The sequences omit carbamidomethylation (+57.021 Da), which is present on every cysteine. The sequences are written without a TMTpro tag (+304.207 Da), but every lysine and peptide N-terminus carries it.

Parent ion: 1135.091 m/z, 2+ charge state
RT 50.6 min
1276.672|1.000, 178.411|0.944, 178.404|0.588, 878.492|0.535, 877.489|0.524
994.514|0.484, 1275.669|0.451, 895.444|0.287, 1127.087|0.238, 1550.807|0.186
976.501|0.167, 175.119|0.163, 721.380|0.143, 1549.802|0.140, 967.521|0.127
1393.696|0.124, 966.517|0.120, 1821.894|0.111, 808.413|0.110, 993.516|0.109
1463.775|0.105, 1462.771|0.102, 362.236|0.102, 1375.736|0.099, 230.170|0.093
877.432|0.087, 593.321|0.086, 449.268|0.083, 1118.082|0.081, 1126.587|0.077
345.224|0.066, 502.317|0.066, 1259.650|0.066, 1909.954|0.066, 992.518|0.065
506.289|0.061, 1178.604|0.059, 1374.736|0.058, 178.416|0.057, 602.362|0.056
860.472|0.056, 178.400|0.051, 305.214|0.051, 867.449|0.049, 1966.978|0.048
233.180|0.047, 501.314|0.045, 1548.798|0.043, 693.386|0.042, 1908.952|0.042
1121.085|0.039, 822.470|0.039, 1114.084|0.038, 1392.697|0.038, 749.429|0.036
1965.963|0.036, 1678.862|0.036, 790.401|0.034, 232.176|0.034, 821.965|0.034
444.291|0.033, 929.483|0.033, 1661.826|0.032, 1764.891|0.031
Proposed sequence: GSGSQSSVPSVDQFTGVGIR
Match confidence: 99%
Elemental formula: C90[13C]7H158N26[15N]2O34
Bonds covered: 17 of 19
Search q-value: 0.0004
From protein: Structural maintenance of chromosomes protein 3 (SMC3, Q9UQE7)
Location: 1080-1099
Measured neutral mass: 2268.167 Da
Stretches of unproven order: P9-S10, G18-I19
Assignments:
- y1, 175.119
- y3, 345.224
- y4, 444.291
- y5, 501.314
- y6, 602.362
- y7, 749.429
- y8, 877.489
- y9, 992.518
- y12, 1275.669
- y13, 1374.736
- y15, 1548.798
- b1, 362.236
- b2, 449.268
- b3, 506.289
- b4, 593.321
- b5, 721.380
- b6, 808.413
- b7, 895.444
- b8, 994.514
- b10, 1178.604
- b12, 1392.697
- b6-H2O, 790.401
- b7-H2O, 877.432
- b8-H2O, 976.501
- b11-H2O, 1259.650
- a5, 693.386
- a7, 867.449
- a8, 966.517
- precursor-NH3^2, 1126.587
- intact tag, 305.214
- y8+i, 878.492
- a8+i, 967.521

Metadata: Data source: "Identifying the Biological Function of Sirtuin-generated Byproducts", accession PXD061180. Species of origin: Homo sapiens. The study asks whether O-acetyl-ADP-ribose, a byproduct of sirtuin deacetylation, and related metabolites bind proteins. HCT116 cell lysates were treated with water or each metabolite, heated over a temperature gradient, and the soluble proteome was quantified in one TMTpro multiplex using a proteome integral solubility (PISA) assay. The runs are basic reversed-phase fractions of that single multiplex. Sample details: strain: HCT116; material: cell lysate; extract: soluble fraction after 48-58 °C heat gradient; multiplexed treatments: water control, O-acetyl-ADP-ribose, ADP-ribose, nicotinamide, NAD, AMP (1 mM each). The proteins had been digested by trypsin. MS instrument: Orbitrap Fusion Lumos | fragmentation: HCD.